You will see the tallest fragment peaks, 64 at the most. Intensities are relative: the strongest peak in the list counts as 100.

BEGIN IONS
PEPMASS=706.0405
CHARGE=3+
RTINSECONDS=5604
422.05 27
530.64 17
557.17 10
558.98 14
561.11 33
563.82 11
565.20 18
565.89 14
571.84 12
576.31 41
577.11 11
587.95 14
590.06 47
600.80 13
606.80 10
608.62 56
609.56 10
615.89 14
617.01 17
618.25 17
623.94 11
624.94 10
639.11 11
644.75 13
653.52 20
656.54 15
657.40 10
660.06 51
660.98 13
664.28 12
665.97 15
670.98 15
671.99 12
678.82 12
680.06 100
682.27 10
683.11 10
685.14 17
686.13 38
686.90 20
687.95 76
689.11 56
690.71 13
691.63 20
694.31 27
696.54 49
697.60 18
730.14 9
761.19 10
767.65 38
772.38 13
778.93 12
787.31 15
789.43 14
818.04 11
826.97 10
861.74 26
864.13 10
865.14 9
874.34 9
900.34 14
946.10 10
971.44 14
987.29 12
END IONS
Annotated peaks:
- y5+, 561.11
- y6+ +V, 660.06
- y7+ +E, 789.43
- y11++, 565.20
- y12++ +S, 608.62
- b7+, 787.31
- b8+ +L, 900.34
- b9+ +S, 987.29
- b12++ +PAG, 606.80
- b13++ +D, 664.28
- b19++, 971.44
- y6+ 13C, 660.98
Proposed sequence: APVIQFMLSPAGDEVTTIAR
How sure: strong, 90%
Formula: C94H154N24O29S
Calculated mass: 2115.1034 Da
Precursor error: -1.8 ppm
Share of listed intensity explained: 20%
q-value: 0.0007

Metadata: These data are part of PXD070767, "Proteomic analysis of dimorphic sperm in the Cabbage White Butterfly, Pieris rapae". The material is from Pieris rapae rapae. Sample details: health: wild-caught adult male. Enzymatic digestion was performed using trypsin. Fragmentation was carried out by CID, with Orbitrap Fusion Lumos as the instrument. Expect fragment mass errors of up to 0.5 m/z.